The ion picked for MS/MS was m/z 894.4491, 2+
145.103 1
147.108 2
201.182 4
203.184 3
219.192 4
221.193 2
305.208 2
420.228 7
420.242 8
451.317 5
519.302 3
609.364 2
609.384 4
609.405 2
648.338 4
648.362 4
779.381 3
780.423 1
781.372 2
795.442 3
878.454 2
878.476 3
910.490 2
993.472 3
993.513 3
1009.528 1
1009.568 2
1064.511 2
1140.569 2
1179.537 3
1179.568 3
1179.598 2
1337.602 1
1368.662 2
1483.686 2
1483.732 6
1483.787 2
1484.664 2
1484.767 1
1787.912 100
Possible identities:
* [iTRAQ8plex]-DVEMVDADSAK[iTRAQ8plex] | 99%
Mods: an iTRAQ 8-plex tag on the N-terminus and an iTRAQ 8-plex tag on K11
Formula: C61[13C]14H126N18[15N]2O27S
Precursor error: -22.1 ppm
Backbone bonds with an ion: 9 of 10
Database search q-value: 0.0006
Stretches of unproven order: S9-A10
Peak labels: 305.208 tag ion, 420.242 b1+, 451.317 y1+, 519.302 b2+, 609.384 y3+, 648.362 b3+, 779.381 b4+, 795.442 y5+, 878.454 b5+, 910.490 y6+, 993.472 b6+, 1009.528 y7+, 1064.511 b7+, 1140.569 y8+, 1179.537 b8+, 1337.602 b10+, 1368.662 y10+, 1787.912 prec+

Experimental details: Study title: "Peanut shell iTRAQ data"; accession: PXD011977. Sampled organism(s): Arachis hypogaea. Sample conditions: run type: fraction series; material: shell; extract: high-pH reversed-phase peptide fraction; itraq channels: mixed treatment conditions. Protease: trypsin. The spectra were recorded on TripleTOF 5600.